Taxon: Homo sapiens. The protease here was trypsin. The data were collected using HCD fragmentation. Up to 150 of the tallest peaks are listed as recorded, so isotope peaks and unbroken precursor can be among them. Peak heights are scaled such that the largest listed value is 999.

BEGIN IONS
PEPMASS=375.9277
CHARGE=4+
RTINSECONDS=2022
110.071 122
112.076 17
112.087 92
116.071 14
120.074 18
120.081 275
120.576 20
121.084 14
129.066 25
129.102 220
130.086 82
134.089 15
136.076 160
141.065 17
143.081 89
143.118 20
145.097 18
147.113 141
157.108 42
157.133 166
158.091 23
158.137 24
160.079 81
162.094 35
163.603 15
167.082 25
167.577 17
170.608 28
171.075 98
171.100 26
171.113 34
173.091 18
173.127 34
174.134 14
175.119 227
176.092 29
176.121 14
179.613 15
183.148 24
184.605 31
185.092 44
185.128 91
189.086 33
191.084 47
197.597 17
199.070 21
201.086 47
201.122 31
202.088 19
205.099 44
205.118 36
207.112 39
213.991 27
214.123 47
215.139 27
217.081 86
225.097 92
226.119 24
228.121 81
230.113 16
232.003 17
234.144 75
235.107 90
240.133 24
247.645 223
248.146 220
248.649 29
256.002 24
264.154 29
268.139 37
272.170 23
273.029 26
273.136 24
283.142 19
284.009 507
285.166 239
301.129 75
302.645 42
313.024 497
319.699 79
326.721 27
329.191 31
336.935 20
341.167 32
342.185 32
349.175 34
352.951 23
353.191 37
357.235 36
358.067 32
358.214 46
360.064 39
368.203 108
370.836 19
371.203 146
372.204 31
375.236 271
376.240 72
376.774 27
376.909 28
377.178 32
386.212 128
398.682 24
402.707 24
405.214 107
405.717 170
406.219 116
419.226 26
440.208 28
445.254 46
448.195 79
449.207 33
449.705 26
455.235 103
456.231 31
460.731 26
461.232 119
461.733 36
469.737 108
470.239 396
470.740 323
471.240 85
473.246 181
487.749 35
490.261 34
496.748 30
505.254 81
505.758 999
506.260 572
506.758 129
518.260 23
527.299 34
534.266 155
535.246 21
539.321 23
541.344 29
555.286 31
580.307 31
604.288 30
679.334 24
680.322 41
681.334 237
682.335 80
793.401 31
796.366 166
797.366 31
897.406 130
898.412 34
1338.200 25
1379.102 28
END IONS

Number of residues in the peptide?
Length: 12 residues.

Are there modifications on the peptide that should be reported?
No, there is none to report.

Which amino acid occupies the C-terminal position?
It is lysine (K).

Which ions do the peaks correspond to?
* 110.07 = imm H
* 112.09 = imm R-NH3
* 120.08 = imm F
* 121.08 = imm F isotope
* 129.10 = y1-H2O
* 130.09 = y1-NH3
* 136.08 = imm Y
* 147.11 = y1
* 184.61 = b3-H2O^2+
* 228.12 = b4-H2O^2+
* 234.14 = y2
* 268.14 = b2-NH3
* 285.17 = b2
* 302.65 = b5^2+
* 341.17 = y5^2+
* 353.19 = y3-H2O
* 358.21 = a3
* 368.20 = b3-H2O
* 371.20 = y3
* 372.20 = y3 isotope
* 386.21 = b3
* 398.68 = y6^2+
* 440.21 = y7-H2O^2+
* 445.25 = a4
* 448.20 = internal FYH
* 449.21 = y7^2+
* 449.71 = y7^2+ isotope
* 455.24 = b4-H2O
* 473.25 = b4
* 534.27 = y4
* 604.29 = b5
* 681.33 = y5
* 682.34 = y5 isotope
* 796.37 = y6
* 797.37 = y6 isotope
* 897.41 = y7
* 898.41 = y7 isotope

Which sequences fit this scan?
RQTSMTDFYHSK (99%)

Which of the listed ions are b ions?
b2, b3, b4 and b5.

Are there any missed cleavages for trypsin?
The sequence shows 1: after R1.

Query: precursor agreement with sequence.
Compared with the calculated m/z (375.9280), the error amounts to -0.7 ppm.